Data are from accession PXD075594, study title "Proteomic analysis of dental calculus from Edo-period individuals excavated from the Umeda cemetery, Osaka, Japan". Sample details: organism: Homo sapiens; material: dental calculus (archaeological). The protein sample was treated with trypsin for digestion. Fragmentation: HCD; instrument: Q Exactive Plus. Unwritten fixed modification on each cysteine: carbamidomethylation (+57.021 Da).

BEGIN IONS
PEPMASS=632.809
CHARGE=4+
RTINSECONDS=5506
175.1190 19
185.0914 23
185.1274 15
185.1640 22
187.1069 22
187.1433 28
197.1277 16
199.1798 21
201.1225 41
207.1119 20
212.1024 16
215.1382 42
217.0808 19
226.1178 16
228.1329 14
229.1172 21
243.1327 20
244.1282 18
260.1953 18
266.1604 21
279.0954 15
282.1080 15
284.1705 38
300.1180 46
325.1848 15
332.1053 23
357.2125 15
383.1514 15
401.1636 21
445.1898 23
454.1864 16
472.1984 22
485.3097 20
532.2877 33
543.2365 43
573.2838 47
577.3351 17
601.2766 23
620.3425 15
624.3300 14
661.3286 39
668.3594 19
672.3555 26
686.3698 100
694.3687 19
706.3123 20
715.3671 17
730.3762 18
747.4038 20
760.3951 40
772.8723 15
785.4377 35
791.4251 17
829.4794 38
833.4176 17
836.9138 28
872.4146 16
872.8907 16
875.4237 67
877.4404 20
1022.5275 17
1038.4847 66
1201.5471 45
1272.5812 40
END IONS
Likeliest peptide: LKDTDLVPSDTAAYYDVETFHK
Confidence: firm
Modifications: none; Elemental formula: C114H170N26O39; Share of listed intensity explained: 51%; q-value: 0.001; Observed mass: 2527.207 Da; Residues whose order the peaks leave open: L1-D3, T4-D5, P8-A12, T19-F20, H21-K22
Peak identities:
284.1705,y2+
532.2877,y4+
661.3286,y5+
760.3951,y6+
875.4237,y7+
1038.4847,y8+
1201.5471,y9+
601.2766,y9++
1272.5812,y10+
357.2125,b3+
573.2838,b5+
686.3698,b6+
785.4377,b7+
266.1604,y2-H2O+
668.3594,b6-H2O+
226.1178,int TAA-H2O
244.1282,int TAA
282.1080,int PSD-H2O
300.1180,int PSD
332.1053,int DTD
401.1636,int PSDT
445.1898,int DTDL
472.1984,int PSDTA
543.2365,int PSDTAA